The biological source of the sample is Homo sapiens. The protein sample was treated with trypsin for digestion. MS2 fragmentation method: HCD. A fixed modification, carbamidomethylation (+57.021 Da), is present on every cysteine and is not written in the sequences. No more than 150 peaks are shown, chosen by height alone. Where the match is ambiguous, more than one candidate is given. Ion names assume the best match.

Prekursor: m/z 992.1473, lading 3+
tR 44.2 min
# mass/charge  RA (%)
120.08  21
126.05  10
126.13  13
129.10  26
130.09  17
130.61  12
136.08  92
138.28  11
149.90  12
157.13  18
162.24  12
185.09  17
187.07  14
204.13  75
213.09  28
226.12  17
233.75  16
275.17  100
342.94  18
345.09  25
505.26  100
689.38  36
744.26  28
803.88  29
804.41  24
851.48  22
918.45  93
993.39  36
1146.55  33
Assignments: 204.13 [y2]; 275.17 [y3]; 505.26 [y5]; 689.38 [y7]; 804.41 [y8]; 918.45 [y9]; 129.10 [y1-H2O]; 130.09 [y1-NH3]; 157.13 [a2]; 187.07 [internal GE]; 120.08 [imm(F)]; 136.08 [imm(Y)]
Candidate: ALQSLATVFSSSGYQGETDLNDAITEAGK via the M+1 peak (prob. 0.90)
Modifications: none
Bond coverage: 6 of 28
Precursor neutral mass: 2973.420 Da (M+1 peak)